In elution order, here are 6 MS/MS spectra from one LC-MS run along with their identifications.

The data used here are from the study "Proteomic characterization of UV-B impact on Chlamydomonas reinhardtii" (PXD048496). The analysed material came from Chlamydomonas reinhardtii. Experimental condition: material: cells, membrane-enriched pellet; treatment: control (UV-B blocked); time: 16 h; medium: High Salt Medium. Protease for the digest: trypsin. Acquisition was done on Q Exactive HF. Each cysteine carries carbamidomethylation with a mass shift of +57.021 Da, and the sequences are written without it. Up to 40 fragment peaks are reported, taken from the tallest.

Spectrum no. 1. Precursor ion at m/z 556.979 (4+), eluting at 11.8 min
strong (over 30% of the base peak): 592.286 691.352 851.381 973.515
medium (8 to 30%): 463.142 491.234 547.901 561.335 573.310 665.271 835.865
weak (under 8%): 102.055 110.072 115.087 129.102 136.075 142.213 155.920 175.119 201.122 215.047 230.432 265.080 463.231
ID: ACDLDRDCSSGHCVTGVCR [90%]
Marked peaks:
mz,ion
175.119,y(1)
491.234,y(4)
592.286,y(5)
691.352,y(6)
851.381,y(7)
665.271,y(17)(3+)
201.122,int VT
110.072,imm H

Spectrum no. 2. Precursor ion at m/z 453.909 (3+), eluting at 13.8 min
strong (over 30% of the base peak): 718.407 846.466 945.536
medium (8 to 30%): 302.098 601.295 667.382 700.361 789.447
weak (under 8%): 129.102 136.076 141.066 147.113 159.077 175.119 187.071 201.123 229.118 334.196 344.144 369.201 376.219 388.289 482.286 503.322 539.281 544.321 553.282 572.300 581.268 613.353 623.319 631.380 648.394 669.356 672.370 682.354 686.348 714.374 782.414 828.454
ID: ADDLVGASQDKLK [99%]
Marked peaks:
mz,ion
147.113,y(1)
388.289,y(3)
503.322,y(4)
631.380,y(5)
718.407,y(6)
789.447,y(7)
846.466,y(8)
945.536,y(9)
187.071,b(2)
302.098,b(3)
129.102,y(1)-H2O
828.454,y(8)-H2O
159.077,a(2)
201.123,int DL-CO
229.118,int DL
344.144,int DDL

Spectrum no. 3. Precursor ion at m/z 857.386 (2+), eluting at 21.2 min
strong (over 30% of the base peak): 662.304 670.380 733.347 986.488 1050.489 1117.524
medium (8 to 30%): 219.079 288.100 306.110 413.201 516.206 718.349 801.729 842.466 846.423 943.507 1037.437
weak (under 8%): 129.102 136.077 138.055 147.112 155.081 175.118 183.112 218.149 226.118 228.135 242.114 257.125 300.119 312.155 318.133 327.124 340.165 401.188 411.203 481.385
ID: AM(+15.99)SLNMGM(+15.99)LASNDQAK [95%]
Marked peaks:
mz,ion
147.112,y(1)
218.149,y(2)
662.304,y(6)
733.347,y(7)
846.423,y(8)
1050.489,y(10)
219.079,b(2)
306.110,b(3)
129.102,y(1)-H2O
986.488,y(10)-CH4SO
1117.524,y(11)-CH4SO
155.081,b(2)-CH4SO
242.114,b(3)-CH4SO
288.100,b(3)-H2O
401.188,b(4)-H2O
516.206,b(5)-NH3

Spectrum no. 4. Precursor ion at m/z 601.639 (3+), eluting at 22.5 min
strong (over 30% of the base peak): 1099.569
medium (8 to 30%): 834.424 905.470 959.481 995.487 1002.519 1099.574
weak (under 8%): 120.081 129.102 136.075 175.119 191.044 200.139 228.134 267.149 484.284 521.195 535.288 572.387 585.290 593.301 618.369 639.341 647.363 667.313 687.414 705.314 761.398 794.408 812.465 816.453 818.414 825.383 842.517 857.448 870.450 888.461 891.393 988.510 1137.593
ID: NLFSGGQPGEEDVAVKR [90%]
Marked peaks:
mz,ion
175.119,y(1)
572.387,y(5)
687.414,y(6)
816.453,y(7)
1002.519,y(9)
1099.574,y(10)
228.134,b(2)
200.139,a(2)
120.081,imm F

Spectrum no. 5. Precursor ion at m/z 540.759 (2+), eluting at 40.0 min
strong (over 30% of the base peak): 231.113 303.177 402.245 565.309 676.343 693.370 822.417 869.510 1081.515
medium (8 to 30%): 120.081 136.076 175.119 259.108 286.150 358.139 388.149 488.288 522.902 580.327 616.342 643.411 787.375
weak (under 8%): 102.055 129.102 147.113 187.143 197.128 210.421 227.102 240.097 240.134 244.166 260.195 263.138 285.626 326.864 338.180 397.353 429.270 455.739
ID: (-17.03)-QFEQYVQR [99%]
Marked peaks:
mz,ion
175.119,y(1)
303.177,y(2)
402.245,y(3)
565.309,y(4)
693.370,y(5)
822.417,y(6)
259.108,b(2)
388.149,b(3)
286.150,y(2)-NH3
676.343,y(5)-NH3
231.113,a(2)
263.138,int YV
102.055,imm E
120.081,imm F
136.076,imm Y

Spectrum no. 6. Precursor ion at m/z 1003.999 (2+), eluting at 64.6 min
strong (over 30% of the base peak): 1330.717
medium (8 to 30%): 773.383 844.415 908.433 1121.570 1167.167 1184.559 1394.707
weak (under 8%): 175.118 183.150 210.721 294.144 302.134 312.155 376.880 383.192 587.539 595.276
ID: (-17.03)-QVTAETPIYLANSM(+15.99)NSLR [90%]
Marked peaks:
mz,ion
175.118,y(1)
1394.707,y(12)
312.155,b(3)
383.192,b(4)
773.383,y(7)-CH4SO
1330.717,y(12)-CH4SO
294.144,b(3)-H2O
595.276,b(6)-H2O
302.134,int TAE